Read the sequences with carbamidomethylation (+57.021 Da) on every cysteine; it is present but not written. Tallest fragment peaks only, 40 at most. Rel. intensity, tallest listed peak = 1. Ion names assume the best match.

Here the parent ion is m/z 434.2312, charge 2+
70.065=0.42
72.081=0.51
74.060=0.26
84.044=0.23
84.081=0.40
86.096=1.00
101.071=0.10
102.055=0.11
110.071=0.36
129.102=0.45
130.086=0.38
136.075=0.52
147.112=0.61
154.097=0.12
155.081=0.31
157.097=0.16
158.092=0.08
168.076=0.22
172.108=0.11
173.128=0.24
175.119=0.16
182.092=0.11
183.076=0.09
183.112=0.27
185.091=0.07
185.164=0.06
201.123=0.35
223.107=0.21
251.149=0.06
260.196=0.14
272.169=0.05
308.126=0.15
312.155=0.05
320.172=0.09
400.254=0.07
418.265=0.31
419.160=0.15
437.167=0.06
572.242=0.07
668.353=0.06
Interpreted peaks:
| m/z | ion |
|---|---|
| 147.112 | y1 +K |
| 260.196 | y2 +I |
| 418.265 | y4 +GT |
| 668.353 | y6 +SY |
| 129.102 | y1-H2O |
| 130.086 | y1-NH3 |
| 400.254 | y4-H2O |
| 201.123 | y4-NH3^2 |
| 182.092 | b2-H2O |
| 183.076 | b2-NH3 |
| 101.071 | a1 |
| 172.108 | a2 |
| 308.126 | SYG internal |
| 74.060 | imm(T) |
| 84.044 | imm(Q-NH3) |
| 84.081 | imm(K-NH3) |
| 86.096 | imm(L/I) |
| 136.075 | imm(Y) |
Proposed sequence: QASYGTIK
Posterior probability: 0.99
Other contenders: nothing close
Molecular formula: C38H62N10O13; Theoretical neutral mass: 866.4498 Da; Precursor mass error: -2.2 ppm; Explained intensity: 58%; Cleavages seen: 4 of 7; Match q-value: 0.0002

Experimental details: Species listed for the study: Caenorhabditis elegans and Homo sapiens. Proteolysis was carried out with trypsin. Instrument: Q Exactive HF (fragmentation by HCD).